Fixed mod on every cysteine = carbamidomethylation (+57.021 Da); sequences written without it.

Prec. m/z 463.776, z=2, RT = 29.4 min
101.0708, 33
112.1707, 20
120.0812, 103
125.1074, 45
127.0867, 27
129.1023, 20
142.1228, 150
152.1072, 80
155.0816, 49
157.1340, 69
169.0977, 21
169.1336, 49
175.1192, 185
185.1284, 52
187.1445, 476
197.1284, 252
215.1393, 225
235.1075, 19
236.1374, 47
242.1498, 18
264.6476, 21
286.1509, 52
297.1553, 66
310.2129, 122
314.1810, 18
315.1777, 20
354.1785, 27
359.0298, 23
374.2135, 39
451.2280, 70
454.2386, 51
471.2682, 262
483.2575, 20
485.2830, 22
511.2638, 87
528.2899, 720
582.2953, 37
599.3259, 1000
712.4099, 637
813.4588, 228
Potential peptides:
1) LTLAGPAQR	secure
Modified residues: none; Calculated mass: 925.5345 Da; Share of listed intensity explained: 88%; Bond coverage: 7 of 8; Observed mass: 925.537 Da; Stretches of unproven order: A7-Q8
Fragment ions:
101.0708	Q immonium
127.0867	GP-CO internal
155.0816	GP internal
157.1340	LA-CO internal
169.0977	PA internal
175.1192	y1+
185.1284	LA internal
187.1445	a2+
197.1284	b2-H2O+
215.1393	b2+
236.1374	y4++
242.1498	LAG internal
264.6476	y5++
286.1509	y2-NH3+
297.1553	PAQ internal
310.2129	b3-H2O+
354.1785	GPAQ internal
374.2135	y3+
454.2386	y4-NH3+
471.2682	y4+
511.2638	y5-NH3+
528.2899	y5+
582.2953	y6-NH3+
599.3259	y6+
712.4099	y7+
813.4588	y8+

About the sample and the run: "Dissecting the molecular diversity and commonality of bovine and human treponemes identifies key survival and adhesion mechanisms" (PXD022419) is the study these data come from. Experimental condition: organism: Treponema pedis; material: cell pellet. Proteins were subjected to digestion with trypsin. Instrument = Q Exactive.